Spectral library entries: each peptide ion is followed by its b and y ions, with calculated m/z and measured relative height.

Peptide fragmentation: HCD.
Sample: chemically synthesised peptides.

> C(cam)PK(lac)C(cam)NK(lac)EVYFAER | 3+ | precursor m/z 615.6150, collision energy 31
175.119	31	y1
261.637	1	y4(2+)
304.162	6	y2
343.169	3	y5(2+)
375.199	31	y3
392.703	1	y6(2+)
457.224	1	y7(2+)
522.267	60	y4
531.223	1	b7(2+)
557.282	2	y8(2+)
685.330	100	y5
732.280	10	b5
784.399	71	y6
913.441	38	y7
1061.439	1	b7
1113.557	1	y8

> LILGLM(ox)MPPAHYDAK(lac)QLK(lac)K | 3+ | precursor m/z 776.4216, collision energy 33
147.113	11	y1
227.175	46	b2
347.229	19	y2
397.281	7	b4
460.313	8	y3
510.365	2	b5
588.372	4	y4
637.841	4	y9(2+)
721.886	7	y11(2+)
770.412	100	y12(2+)
788.488	4	y5
835.932	16	y13(2+)
859.525	7	y6
909.450	15	y14(2+)
934.476	3	b16(2+)
965.992	4	y15(2+)
974.552	7	y7
994.503	16	y16(2+)
1051.045	9	y17(2+)
1107.587	3	y18(2+)
1137.615	12	y8
1274.674	8	y9
1345.711	5	y10
1442.764	12	y11
1539.817	31	y12

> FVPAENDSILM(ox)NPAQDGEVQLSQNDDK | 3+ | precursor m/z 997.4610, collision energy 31
147.113	45	y1
247.144	38	b2
262.140	67	y2
344.197	9	b3
415.234	12	b4
588.281	11	y10(2+)
619.268	12	y5
706.300	100	y6
738.334	5	y13(2+)
773.346	17	b7
773.853	12	y14(2+)
819.384	62	y7
822.379	62	y15(2+)
947.443	35	y8
973.463	33	b9
1046.511	22	y9
1086.547	8	b10
1175.554	12	y10
1232.575	27	y11
1233.582	44	b11
1347.602	61	y12
1347.625	61	b12
1475.661	22	y13
1546.698	4	y14

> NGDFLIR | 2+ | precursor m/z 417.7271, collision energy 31
172.072	47	b2
175.119	94	y1
274.681	12	y4(2+)
287.099	16	b3
288.203	88	y2
332.195	6	y5(2+)
360.706	1	y6(2+)
401.287	75	y3
547.251	5	b5
548.355	100	y4
660.335	1	b6
663.382	48	y5
720.404	73	y6

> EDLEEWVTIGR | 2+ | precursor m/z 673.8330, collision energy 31
175.119	47	y1
232.140	58	y2
245.077	72	b2
273.174	1	y5(2+)
345.224	39	y3
358.161	27	b3
446.272	91	y4
487.203	3	b4
545.341	74	y5
551.798	1	y9(2+)
609.312	1	y10(2+)
616.246	2	b5
731.420	68	y6
802.325	1	b6
860.462	100	y7
989.505	59	y8
1102.589	7	y9
1115.526	1	b9
1172.547	5	b10

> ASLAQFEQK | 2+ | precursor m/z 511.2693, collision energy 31
147.113	42	y1
159.076	72	b2
272.160	48	b3
275.171	25	y2
340.174	3	y5(2+)
404.214	11	y3
432.235	8	y7(2+)
471.256	3	b5
551.282	45	y4
679.341	33	y5
747.367	3	b7
750.378	100	y6
863.462	47	y7
950.494	17	y8

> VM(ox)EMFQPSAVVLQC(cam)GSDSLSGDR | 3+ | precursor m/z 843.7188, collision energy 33
175.119	100	y1
247.111	8	b2
347.167	14	y3
376.154	24	b3
434.199	27	y4
507.194	17	b4
547.283	10	y5
634.315	43	y6
654.263	20	b5
749.342	17	y7
782.321	54	b6
836.374	15	y8
893.396	75	y9
966.406	9	b8
1011.981	27	y19(2+)
1037.443	38	b9
1136.511	18	b10

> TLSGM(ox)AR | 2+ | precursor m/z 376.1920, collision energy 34
175.119	100	y1
215.139	52	b2
246.156	7	y2
302.171	6	b3
359.193	51	b4

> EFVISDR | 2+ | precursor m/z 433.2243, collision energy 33
175.119	63	y1
277.118	16	b2
290.146	7	y2
377.178	89	y3
490.262	100	y4
589.330	60	y5
736.399	4	y6

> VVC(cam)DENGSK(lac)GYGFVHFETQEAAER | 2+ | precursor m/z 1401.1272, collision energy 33
175.119	56	y1
304.162	16	y2
375.199	22	y3
446.236	48	y4
575.278	34	y5
804.385	52	y7
933.427	78	y8
1080.496	82	y9
1217.555	100	y10
1316.623	19	y11
1520.713	38	y13
1740.798	28	y15